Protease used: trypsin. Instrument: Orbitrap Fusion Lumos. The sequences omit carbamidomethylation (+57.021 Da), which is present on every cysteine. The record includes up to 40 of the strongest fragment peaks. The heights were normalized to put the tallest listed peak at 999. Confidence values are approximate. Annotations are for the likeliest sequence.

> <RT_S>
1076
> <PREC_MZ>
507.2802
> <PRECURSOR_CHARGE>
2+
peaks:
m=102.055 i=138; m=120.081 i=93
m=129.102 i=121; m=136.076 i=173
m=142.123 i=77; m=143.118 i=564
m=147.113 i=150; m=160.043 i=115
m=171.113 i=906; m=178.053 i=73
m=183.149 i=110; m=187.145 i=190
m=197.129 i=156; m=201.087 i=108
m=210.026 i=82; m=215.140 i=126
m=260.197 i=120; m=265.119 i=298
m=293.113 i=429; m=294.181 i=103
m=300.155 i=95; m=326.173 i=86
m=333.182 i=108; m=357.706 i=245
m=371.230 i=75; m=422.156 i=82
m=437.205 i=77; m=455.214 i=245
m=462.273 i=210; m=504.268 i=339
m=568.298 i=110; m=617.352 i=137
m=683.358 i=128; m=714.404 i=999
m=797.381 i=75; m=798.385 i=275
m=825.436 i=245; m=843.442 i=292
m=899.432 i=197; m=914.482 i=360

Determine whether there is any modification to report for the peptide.
None to report.

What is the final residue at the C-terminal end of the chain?
Residue: lysine (K).

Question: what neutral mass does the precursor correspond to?
1012.546 Da, where the mass equals 2 times (m/z − 1.00728).

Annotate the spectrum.
102.055 [imm E]; 129.102 [y1-H2O]; 143.118 [a2]; 147.113 [y1]; 171.113 [b2]; 201.087 [int(AE)]; 260.197 [y2]; 300.155 [b3]; 326.173 [int(PID)]; 357.706 [y6^2+]; 371.230 [y3-H2O]; 455.214 [int(EPID)]; 504.268 [y4]; 568.298 [int(PIDEL)]; 617.352 [y5]; 714.404 [y6]; 825.436 [y7-H2O]; 843.442 [y7]; 914.482 [y8]

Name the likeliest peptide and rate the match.
VAEPIDELK (confidence 0.99)